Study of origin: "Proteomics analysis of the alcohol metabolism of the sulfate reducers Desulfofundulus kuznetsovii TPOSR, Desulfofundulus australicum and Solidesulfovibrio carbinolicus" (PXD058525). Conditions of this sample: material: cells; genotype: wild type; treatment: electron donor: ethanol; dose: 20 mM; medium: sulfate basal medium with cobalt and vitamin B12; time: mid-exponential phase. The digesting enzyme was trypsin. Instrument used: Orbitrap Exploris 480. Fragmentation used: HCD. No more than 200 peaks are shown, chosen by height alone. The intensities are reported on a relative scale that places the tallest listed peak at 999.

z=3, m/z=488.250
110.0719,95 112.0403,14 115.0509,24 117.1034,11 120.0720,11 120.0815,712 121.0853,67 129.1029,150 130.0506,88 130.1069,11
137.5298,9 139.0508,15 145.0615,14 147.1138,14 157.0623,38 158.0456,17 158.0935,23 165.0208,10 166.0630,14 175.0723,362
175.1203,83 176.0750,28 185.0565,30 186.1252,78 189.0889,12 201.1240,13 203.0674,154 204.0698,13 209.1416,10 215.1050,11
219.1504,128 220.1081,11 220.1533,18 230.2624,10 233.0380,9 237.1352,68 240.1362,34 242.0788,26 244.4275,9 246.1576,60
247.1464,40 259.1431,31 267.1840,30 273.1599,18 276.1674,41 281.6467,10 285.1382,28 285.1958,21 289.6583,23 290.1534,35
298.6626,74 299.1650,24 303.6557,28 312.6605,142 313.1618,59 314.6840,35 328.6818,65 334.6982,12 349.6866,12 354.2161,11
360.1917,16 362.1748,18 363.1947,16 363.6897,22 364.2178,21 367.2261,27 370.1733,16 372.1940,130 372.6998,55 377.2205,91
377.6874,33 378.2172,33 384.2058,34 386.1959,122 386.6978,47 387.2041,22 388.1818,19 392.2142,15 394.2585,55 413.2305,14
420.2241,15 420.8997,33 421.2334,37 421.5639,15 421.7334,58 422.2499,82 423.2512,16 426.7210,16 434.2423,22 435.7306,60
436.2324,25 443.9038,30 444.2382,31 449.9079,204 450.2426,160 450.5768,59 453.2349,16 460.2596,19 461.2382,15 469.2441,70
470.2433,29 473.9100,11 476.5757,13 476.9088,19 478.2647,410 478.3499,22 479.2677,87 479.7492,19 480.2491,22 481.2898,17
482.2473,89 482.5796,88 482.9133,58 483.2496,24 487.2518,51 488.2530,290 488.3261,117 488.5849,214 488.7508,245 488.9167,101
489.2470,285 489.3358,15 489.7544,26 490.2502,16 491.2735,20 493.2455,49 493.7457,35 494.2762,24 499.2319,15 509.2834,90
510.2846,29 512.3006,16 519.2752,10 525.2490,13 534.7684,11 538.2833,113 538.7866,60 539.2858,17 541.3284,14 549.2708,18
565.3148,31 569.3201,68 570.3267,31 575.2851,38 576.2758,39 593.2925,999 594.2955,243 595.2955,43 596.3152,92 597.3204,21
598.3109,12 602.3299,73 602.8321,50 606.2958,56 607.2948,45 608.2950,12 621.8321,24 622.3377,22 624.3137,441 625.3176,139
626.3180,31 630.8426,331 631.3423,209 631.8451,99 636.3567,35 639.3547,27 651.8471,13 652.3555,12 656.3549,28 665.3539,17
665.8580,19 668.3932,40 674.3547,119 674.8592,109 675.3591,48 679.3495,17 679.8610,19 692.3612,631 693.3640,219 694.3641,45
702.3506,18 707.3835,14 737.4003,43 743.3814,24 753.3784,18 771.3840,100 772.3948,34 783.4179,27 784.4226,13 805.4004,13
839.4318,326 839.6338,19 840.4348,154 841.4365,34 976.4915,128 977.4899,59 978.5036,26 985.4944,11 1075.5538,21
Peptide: DSGKVHFVDTTTR (prob. 0.99)
Modifications: none
Elemental formula: C62H99N19O22
Monoisotopic mass: 1461.7212 Da
Matched intensity: 74%
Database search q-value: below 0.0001
Order taken from the database: none
Interpreted peaks:
y5 593.2925
immonium F 120.0815
y6 692.3612
b6 624.3137
y4 478.2647
a2 175.0723
y11(2+) 630.8426
y7 839.4318
p(3+) 488.2530
y5 iso1 594.2955
y6 iso1 693.3640
p(3+) iso1 488.5849
y11(2+) iso1 631.3423
y12(3+) 449.9079
y12(3+) iso1 450.2426
b2 203.0674
y7 iso1 840.4348
b6(2+) 312.6605
b6 iso1 625.3176
y8 976.4915
int FV-CO 219.1504
b7(2+) 386.1959
y12(2+) 674.3547
y9(2+) 538.2833
y12(2+) iso1 674.8592
p(3+) iso2 488.9167
b7 771.3840
y11(2+) iso2 631.8451
immonium H 110.0719
a6 596.3152
y3 377.2205
p-H2O(3+) 482.2473
p-H2O(3+) iso1 482.5796
y4 iso1 479.2677
y1 175.1203
int GK 186.1252
y10(2+) 602.3299
b5-H2O 469.2441
int VH 237.1352
immonium F iso1 121.0853
y9(2+) iso1 538.7866
b8(2+) 435.7306
b6(2+) iso1 313.1618
y12(3+) iso2 450.5768
y8 iso1 977.4899
p-H2O(3+) iso2 482.9133
y10(2+) iso1 602.8321
b9(2+) 493.2455
y12(2+) iso2 675.3591
b7(2+) iso1 386.6978
y6 iso2 694.3641
y5 iso2 595.2955
y2 276.1674
int FV 247.1464
y5-H2O 575.2851
y11(3+) iso1 421.2334
b9(2+) iso1 493.7457
int VHF 384.2058
y7 iso2 841.4365
y11(3+) 420.8997
y2-NH3 259.1431
b6 iso2 626.3180
b2-H2O 185.0565
b5-H2O iso1 470.2433
int HF 285.1382
a2 iso1 176.0750
b6-H2O(2+) 303.6557
b3-H2O 242.0788
b8(2+) iso1 436.2324
p-H2O(3+) iso3 483.2496
y11-H2O(2+) 621.8321
y1-NH3 158.0935
y11-H2O(2+) iso1 622.3377
a6 iso1 597.3204
int GKV 285.1958
y9 1075.5538
b4 388.1818
y12-H2O(2+) iso1 665.8580
int SGK 273.1599
int FVD 362.1748
int FV-CO iso1 220.1533
b7-H2O 753.3784
y12-H2O(2+) 665.3539
y9(2+) iso2 539.2858
int KVHF 512.3006
y3-NH3 360.1917
b8-H2O(2+) 426.7210
b4-H2O 370.1733
int HFVD 499.2319
y4-NH3 461.2382
y11(3+) iso2 421.5639
int SG 145.0615
b2 iso1 204.0698
int VD 215.1050
int VH-CO 209.1416